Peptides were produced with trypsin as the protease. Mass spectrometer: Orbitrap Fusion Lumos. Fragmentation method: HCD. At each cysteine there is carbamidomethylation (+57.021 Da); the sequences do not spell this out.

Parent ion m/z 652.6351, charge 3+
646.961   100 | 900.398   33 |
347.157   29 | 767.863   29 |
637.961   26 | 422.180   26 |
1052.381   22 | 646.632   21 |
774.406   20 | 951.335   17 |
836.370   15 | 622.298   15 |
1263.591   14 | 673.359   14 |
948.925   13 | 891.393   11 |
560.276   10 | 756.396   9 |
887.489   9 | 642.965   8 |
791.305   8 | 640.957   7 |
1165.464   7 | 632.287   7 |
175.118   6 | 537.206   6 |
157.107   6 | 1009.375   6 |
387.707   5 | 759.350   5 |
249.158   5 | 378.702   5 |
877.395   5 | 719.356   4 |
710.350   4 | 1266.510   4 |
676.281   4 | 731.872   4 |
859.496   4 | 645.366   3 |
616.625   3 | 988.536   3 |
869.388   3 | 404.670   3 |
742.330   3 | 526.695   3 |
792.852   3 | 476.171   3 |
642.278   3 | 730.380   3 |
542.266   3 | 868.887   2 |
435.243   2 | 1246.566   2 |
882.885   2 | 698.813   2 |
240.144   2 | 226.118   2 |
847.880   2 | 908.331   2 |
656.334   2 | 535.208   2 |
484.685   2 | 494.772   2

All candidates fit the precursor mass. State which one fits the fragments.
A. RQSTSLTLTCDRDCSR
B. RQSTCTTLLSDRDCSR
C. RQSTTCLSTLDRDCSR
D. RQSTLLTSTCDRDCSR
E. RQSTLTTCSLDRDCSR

A.

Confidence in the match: confident, 99%
What each peak is: y1 = 175.118, y3 = 422.180, y4 = 537.206, y5(2+) = 347.157, y6(2+) = 404.670, y7(2+) = 484.685, y8(2+) = 535.208, y10(2+) = 642.278, y11(2+) = 698.813, y12(2+) = 742.330, y13(2+) = 792.852, y14(2+) = 836.370, y15(2+) = 900.398, b5 = 560.276, b6 = 673.359, b7 = 774.406, b7(2+) = 387.707, b8 = 887.489, b9 = 988.536, b9(2+) = 494.772, b11 = 1263.591, b12(2+) = 710.350, b13(2+) = 767.863, b14(2+) = 847.880, b15(2+) = 891.393, y1-H2O = 157.107, y5-NH3 = 676.281, y6-NH3 = 791.305, y7-NH3 = 951.335, y7-NH3(2+) = 476.171, y8-NH3 = 1052.381, y8-NH3(2+) = 526.695, y9-NH3 = 1165.464, y10-NH3 = 1266.510, b5-H2O = 542.266, b6-NH3 = 656.334, b7-H2O = 756.396, b7-H2O(2+) = 378.702, b8-H2O(2+) = 435.243, b11-NH3 = 1246.566, b13-NH3(2+) = 759.350, b15-NH3(2+) = 882.885, a6 = 645.366, a8 = 859.496, prec-H2O(3+) = 646.632, prec-NH3(3+) = 646.961